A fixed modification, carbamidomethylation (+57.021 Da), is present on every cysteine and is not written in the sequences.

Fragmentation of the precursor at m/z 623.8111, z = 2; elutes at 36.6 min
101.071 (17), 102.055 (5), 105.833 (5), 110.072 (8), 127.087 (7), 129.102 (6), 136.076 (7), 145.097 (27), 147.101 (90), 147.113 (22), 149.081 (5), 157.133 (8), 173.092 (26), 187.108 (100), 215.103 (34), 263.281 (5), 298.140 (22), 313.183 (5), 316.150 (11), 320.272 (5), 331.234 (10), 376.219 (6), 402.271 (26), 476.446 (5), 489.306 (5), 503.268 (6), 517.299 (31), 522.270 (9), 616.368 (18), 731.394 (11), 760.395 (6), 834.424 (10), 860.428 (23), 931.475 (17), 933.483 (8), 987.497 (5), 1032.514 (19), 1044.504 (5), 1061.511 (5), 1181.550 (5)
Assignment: DVTAEDVN(+0.98)AALK (secure)
Elemental formula: C52H87N13O22
Calculated monoisotopic mass: 1245.6089 Da
Error: -1.0 ppm
Bond coverage: 8 of 11
Protein: Glyceraldehyde-3-phosphate dehydrogenase (gap, A0A0D7XTZ6)
Species: Bacillus amyloliquefaciens
Measured neutral mass: 1245.608 Da
Marked peaks:
mz,ion
147.11,y1
331.23,y3
402.27,y4
517.30,y5
616.37,y6
731.39,y7
931.48,y9
1032.51,y10
215.10,b2
316.15,b3
129.10,y1-H2O
298.14,b3-H2O
187.11,a2
145.10,internal-TA-CO
173.09,internal-TA
102.06,imm. E

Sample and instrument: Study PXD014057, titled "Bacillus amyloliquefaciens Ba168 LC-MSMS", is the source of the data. The sample originates from Bacillus amyloliquefaciens. Sample conditions: strain: Ba168 (CGMCC 6462); material: culture supernatant proteins; medium: inorganic nitrogen medium (glucose, ammonium sulfate); time: 72 h; extract: ammonium sulfate precipitate, tryptic digest. Protein digestion was performed with trypsin. Data were collected on Q Exactive.